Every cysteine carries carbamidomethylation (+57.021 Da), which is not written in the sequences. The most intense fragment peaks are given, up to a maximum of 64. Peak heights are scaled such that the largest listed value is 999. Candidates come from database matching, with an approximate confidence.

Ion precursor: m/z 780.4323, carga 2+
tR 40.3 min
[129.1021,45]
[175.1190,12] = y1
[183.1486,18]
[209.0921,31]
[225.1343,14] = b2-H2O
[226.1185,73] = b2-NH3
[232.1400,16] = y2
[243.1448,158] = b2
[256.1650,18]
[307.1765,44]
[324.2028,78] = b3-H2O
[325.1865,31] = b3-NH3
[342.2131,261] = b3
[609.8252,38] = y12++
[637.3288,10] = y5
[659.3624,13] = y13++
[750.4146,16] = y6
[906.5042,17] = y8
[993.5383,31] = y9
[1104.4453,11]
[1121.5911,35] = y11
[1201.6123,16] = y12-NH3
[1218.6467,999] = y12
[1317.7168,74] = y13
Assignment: NKVPGASGVLYLEGR, high
PTMs: none
Monoisotopic mass: 1558.8467 Da
Cleavages seen: 9 of 14
Species: Sordaria macrospora
Precursor neutral mass: 1558.850 Da
Order taken from the database: N1-K2, G5-A6, G8-V9, Y11-E13

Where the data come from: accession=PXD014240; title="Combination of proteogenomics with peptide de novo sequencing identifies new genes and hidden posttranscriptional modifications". Species sampled: Sordaria macrospora. The sample: strain: R19027 (wild type); genotype: wild type; genome: PRJNA391581; material: mycelium; time: 7 days; medium: BMM liquid medium; method: trypsin digestion, pH 8. For digestion, trypsin was used.